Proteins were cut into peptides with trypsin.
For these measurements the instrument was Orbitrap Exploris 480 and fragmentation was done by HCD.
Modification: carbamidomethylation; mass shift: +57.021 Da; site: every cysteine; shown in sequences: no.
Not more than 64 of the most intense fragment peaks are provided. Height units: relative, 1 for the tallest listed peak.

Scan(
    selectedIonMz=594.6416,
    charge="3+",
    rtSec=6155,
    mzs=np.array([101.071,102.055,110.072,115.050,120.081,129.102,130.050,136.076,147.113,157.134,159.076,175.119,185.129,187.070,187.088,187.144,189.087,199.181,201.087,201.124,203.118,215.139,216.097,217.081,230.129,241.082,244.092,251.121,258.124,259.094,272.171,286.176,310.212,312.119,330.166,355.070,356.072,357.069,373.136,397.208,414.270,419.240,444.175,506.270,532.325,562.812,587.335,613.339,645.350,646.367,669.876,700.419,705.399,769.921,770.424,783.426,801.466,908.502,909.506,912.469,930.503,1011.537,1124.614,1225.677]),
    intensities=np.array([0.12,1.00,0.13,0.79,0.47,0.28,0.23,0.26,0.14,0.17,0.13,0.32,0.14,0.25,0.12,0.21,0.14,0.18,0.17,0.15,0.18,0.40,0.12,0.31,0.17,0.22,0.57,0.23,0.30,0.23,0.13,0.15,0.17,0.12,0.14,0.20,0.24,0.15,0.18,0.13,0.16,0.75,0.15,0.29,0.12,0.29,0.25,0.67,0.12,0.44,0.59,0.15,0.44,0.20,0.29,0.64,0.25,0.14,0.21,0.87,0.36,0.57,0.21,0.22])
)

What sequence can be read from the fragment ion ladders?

Precursor: m/z 594.6416; charge: 3+; neutral mass: 1780.903 Da.

From the C-terminus, the y series, with water plus one proton (19.018) as its origin:
y1 175.119: +156.101 = R
y3 419.240: +244.121 = possibly F + P, or L/I + M (order not shown)
y4 532.325: +113.085 = L/I
y5 646.367: +114.042 = N
y6 783.426: +137.059 = H
y7 912.469: +129.043 = E
y8 1011.537: +99.068 = V
y9 1124.614: +113.077 = L/I
y10 1225.677: +101.063 = T
MH+ exceeds the last y ion by 556.23, corresponding to residues not identified by this step

Starting from a proton (1.007), the b series reads from the N-terminus:
b(n) 115.050: +114.043 = perhaps N, or G + G
b(n) 244.092: +129.042 = E
b(n) 373.136: +129.044 = E
b(n) 444.175: +71.039 = A

Given the precursor mass, the b ion at 444.175 and the y ion at 1225.677 break bonds that are 113.07 apart: L/I

That gives <gap 114.043>EEALTLVEHNL<gap 244.121>R; these steps do not settle the rest. Read L as L or I.

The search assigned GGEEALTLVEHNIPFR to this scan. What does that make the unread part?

The gap of 114.043 is GG, calculated 114.043.
The gap of 244.121 is PF, calculated 244.121.
Its calculated mass is 1780.911 Da, and the precursor gives 1780.903.

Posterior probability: 99%
Peak assignments: 102.055 E immonium | 110.072 H immonium | 115.050 b2 | 120.081 F immonium | 157.134 int AL-CO | 159.076 int GE-CO | 175.119 y1 | 185.129 int AL | 187.070 int GE | 187.144 int LT-CO | 201.087 int EA | 215.139 int LT | 216.097 a3 | 241.082 int EE-H2O | 244.092 b3 | 259.094 int EE | 286.176 int ALT | 373.136 b4 | 419.240 y3 | 444.175 b5 | 506.270 y8++ | 532.325 y4 | 562.812 y9++ | 613.339 y10++ | 646.367 y5 | 669.876 y11++ | 705.399 y12++ | 769.921 y13++ | 770.424 y13++ iso1 | 783.426 y6 | 912.469 y7 | 1011.537 y8 | 1124.614 y9 | 1225.677 y10